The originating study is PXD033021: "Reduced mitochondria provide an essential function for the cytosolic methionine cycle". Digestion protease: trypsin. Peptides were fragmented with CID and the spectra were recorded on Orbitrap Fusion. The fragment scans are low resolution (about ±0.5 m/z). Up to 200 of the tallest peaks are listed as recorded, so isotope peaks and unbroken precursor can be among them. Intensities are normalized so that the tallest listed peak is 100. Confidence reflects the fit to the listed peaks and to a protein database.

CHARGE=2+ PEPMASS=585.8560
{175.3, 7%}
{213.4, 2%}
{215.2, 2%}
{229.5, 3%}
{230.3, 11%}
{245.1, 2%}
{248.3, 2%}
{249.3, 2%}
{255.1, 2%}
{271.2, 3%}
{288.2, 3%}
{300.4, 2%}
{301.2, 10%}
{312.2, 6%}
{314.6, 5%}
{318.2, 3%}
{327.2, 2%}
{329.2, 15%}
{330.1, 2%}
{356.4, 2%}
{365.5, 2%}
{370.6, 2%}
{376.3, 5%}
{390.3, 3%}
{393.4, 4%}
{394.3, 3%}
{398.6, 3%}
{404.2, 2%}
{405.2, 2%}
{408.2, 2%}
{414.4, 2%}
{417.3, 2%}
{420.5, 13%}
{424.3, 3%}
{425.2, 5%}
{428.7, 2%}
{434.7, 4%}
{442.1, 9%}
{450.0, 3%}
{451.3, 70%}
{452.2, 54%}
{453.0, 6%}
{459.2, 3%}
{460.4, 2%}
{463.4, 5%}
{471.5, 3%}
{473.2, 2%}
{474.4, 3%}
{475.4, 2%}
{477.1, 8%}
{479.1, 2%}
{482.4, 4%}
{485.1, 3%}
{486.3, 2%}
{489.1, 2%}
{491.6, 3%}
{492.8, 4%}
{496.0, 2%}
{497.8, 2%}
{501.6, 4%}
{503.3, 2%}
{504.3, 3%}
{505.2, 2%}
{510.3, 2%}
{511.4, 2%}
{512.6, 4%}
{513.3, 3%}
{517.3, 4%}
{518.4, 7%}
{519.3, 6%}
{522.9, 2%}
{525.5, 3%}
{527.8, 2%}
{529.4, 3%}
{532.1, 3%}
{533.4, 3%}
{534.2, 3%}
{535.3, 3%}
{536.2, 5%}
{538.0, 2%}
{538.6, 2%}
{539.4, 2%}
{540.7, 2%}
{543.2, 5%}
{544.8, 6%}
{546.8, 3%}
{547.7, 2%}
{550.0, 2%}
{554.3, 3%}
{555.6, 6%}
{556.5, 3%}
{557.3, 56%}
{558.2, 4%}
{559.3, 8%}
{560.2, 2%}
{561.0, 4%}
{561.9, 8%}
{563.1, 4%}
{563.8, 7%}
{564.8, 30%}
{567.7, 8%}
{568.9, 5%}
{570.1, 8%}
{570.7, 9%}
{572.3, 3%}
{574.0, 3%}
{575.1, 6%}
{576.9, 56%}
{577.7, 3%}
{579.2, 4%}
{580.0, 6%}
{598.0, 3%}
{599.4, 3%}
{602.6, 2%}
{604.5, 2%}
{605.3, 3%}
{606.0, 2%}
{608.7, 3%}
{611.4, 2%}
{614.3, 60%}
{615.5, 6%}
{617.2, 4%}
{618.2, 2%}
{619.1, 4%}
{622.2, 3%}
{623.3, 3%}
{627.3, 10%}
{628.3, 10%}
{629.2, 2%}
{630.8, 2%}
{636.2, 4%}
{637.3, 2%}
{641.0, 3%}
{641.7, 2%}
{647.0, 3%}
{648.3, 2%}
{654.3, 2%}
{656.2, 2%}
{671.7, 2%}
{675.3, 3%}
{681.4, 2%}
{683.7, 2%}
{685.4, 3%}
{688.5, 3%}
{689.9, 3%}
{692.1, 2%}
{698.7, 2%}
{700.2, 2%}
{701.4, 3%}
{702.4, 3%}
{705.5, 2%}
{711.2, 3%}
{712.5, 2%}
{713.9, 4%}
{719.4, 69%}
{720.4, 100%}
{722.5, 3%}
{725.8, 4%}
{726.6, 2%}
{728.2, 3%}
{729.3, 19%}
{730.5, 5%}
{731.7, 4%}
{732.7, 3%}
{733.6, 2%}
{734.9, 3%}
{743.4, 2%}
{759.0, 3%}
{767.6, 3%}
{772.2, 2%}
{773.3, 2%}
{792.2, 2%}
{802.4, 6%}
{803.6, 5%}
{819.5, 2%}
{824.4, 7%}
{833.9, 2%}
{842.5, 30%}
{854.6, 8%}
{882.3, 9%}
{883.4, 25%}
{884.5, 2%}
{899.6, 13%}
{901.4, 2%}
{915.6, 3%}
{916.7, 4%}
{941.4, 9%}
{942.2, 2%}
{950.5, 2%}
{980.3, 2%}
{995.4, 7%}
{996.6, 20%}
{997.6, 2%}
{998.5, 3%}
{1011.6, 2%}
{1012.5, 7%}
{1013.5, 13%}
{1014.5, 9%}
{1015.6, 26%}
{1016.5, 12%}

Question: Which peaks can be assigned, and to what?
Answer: a1 (301.2) | y3 or b1 (329.2) | b3 (557.3) | b3 13C (558.2) | prec-H2O 2+ (576.9) | y6 (614.3) | y6 13C (615.5) | y7 or b5 (729.3) | y8 or b6 (842.5) | b7 (899.6) | b8 (996.6) | b8 13C (997.6)

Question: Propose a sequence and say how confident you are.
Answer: [+229.1629]-VLDATLGPR
Estimated probability: 99%
Other contenders: nothing close

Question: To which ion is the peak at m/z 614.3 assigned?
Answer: You are looking at y6 at m/z 614.3, which corresponds to the last 6 residues (ATLGPR), charge 1+.

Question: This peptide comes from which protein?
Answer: Exocyst complex component Sec6 (PAPYR_9640, A0ABQ8UBJ6), residues 577 to 585.

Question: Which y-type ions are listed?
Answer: y6.

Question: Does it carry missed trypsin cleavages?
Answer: Zero missed sites.